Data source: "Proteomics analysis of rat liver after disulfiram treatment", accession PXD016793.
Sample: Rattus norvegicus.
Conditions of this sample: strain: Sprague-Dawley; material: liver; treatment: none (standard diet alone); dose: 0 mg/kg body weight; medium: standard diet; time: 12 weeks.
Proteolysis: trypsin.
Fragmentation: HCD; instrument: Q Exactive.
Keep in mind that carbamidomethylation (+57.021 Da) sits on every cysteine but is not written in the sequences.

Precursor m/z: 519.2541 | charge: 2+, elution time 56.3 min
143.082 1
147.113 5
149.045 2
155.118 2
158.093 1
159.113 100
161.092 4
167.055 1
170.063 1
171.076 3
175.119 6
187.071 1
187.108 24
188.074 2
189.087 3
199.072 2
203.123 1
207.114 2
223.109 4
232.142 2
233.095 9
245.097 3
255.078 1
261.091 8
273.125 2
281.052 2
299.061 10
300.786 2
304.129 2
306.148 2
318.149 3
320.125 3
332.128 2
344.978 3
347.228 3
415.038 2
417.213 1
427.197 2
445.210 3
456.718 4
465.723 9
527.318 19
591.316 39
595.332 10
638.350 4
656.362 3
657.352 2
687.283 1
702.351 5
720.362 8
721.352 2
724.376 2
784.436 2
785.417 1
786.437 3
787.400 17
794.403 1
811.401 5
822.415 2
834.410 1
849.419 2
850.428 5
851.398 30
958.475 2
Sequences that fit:
  SVMEPM[Oxidation]SLK | 0.99
Modifications: oxidation on M6 | Chemical formula: C43H76N10O15S2 | Calculated monoisotopic mass: 1036.4933 Da | Explained intensity: 68% | Bond coverage: 5 of 8 | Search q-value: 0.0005 | Residues whose order the peaks leave open: S1-V2, P5-M6, S7-L8
Assignments:
m/z 147.11: y1
m/z 159.11: a2
m/z 187.11: b2
m/z 233.10: internal ME-CO
m/z 245.10: internal PM[Oxidation]
m/z 261.09: internal ME
m/z 318.15: b3
m/z 332.13: internal PM[Oxidation]S
m/z 347.23: y3
m/z 445.21: internal PM[Oxidation]SL
m/z 527.32: y5-CH4SO
m/z 591.32: y5
m/z 656.36: y6-CH4SO
m/z 702.35: y6-H2O
m/z 720.36: y6
m/z 787.40: y7-CH4SO
m/z 851.40: y7